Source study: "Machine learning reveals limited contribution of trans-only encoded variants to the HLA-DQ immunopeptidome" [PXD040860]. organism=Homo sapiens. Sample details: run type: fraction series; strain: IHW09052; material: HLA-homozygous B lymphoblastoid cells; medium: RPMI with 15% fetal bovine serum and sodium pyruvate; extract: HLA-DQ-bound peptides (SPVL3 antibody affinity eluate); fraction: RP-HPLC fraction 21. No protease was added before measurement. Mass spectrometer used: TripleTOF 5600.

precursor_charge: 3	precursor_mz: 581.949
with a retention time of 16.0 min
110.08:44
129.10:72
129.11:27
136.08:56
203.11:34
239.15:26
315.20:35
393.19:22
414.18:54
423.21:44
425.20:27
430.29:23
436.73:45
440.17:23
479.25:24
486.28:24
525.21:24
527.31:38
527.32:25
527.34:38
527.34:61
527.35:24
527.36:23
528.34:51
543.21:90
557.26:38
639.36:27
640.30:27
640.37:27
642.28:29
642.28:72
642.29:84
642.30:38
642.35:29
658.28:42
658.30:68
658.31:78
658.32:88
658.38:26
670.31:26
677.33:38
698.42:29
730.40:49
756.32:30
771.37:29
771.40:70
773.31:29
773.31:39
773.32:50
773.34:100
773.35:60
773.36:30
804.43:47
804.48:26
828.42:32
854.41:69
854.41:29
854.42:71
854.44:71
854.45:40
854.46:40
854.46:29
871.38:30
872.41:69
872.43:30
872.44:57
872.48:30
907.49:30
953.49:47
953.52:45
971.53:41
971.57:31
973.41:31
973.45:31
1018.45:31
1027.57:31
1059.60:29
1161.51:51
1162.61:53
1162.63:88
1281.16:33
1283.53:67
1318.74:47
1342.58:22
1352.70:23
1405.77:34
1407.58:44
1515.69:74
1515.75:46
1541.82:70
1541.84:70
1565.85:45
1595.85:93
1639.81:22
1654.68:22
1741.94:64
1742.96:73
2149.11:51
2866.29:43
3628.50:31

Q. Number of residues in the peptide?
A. The peptide has 16 residues.

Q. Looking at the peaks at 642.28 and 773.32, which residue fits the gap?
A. Spacing 131.04 -> methionine (M), residue mass 131.04.

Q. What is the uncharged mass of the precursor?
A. From (m/z − 1.00728) × 3 we get 1742.825 Da.

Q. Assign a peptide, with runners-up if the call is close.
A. RPSTDTITVMVENSHG
Posterior probability: 99%
Close rivals: nothing close

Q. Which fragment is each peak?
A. a(1) = 129.11, y(4) = 414.18, b(8)^2 = 436.73, y(5)-H2O = 525.21, y(5) = 543.21, b(5) = 557.26, b(6)-H2O = 640.30, y(6) = 642.28, b(6) = 658.32, b(7) = 771.40, y(7) = 773.32, b(8)-H2O = 854.44, y(8) = 872.41, b(8) = 872.44, b(9)-H2O = 953.52, b(9) = 971.53, y(9) = 973.45

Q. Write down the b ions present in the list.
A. b5, b6, b7, b8 and b9.

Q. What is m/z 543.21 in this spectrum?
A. Identity of m/z 543.21: y(5) - the last 5 residues (ENSHG), charge 1+.

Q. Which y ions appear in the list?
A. y4, y5, y6, y7, y8 and y9.

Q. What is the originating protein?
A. Complement C4-A (C4A, P0C0L4), residues 168 to 183; it is shared, with other genes numbering 1.